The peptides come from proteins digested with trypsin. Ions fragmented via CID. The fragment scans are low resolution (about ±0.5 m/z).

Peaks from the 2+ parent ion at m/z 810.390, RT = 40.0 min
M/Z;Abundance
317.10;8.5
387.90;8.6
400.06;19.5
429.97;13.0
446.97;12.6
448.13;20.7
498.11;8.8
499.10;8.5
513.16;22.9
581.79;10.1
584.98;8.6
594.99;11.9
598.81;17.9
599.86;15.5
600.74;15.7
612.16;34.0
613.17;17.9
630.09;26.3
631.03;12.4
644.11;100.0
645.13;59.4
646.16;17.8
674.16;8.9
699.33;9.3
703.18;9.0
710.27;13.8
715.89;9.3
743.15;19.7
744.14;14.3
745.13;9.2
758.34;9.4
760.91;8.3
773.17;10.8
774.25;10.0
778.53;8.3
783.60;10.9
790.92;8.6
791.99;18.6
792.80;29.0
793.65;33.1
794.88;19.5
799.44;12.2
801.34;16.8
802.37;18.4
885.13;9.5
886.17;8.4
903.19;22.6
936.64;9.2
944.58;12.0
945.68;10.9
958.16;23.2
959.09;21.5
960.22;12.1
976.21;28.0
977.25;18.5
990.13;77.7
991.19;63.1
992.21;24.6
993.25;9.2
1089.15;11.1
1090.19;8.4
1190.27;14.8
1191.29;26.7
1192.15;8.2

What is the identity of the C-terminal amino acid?
That is arginine (R).

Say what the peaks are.
644.11 = y6 | 990.13 = y9 | 612.16 = b6-H2O | 976.21 = b9 | 630.09 = b6 | 958.16 = b9-H2O | 513.16 = b5-H2O | 903.19 = y8 | 448.13 = y4 | 743.15 = y7 | 977.25 = b9 isotope | 801.34 = parent-H2O++ | 1190.27 = y11 | 429.97 = b4 | 631.03 = b6 isotope | 1089.15 = y10 | 317.10 = b3 | 1090.19 = y10 isotope

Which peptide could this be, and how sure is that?
* NSDITVSC(cam)VPVGESR, 99%